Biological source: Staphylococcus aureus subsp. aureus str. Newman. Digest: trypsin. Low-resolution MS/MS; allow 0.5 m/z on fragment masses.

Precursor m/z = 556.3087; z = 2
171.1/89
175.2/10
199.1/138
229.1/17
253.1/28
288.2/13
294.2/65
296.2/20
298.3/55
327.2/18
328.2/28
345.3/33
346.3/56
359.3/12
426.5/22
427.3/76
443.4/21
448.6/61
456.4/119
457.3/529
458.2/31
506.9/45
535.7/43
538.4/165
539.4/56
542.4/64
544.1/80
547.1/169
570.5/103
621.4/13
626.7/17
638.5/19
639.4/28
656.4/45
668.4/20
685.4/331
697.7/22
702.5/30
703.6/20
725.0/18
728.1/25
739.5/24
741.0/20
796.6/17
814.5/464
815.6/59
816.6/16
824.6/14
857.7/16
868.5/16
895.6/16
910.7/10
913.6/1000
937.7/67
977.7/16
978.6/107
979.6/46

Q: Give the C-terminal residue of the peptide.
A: Arginine, written R.

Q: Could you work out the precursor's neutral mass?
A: (m/z − 1.00728) × 2 = 1110.603 Da.

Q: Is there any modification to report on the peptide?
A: No reportable modification.

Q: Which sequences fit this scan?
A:
  VVVEDNPAIR [almost certain, 99%]

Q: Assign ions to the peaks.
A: a2 (171.1), y1 (175.2), b2 (199.1), b3 (298.3), y3 (359.3), b4 (427.3), y4 (456.4), y8++ (457.3), y9++ (506.9), b5 (542.4), precursor-H2O++ (547.1), y5 (570.5), b6-NH3 (639.4), b6 (656.4), y6-NH3 (668.4), y6 (685.4), y7 (814.5), y7 iso1 (815.6), y8 (913.6), b9 (937.7)

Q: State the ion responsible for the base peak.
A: At m/z 913.6: y8, corresponding to the last 8 residues (VEDNPAIR), charge 1+.

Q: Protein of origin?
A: Large ribosomal subunit protein uL30 (rpmD, A6QJ74), residues 35 to 44.

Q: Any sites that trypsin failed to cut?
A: No.

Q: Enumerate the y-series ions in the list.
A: y1, y3, y4, y5, y6, y7, y8 and y9.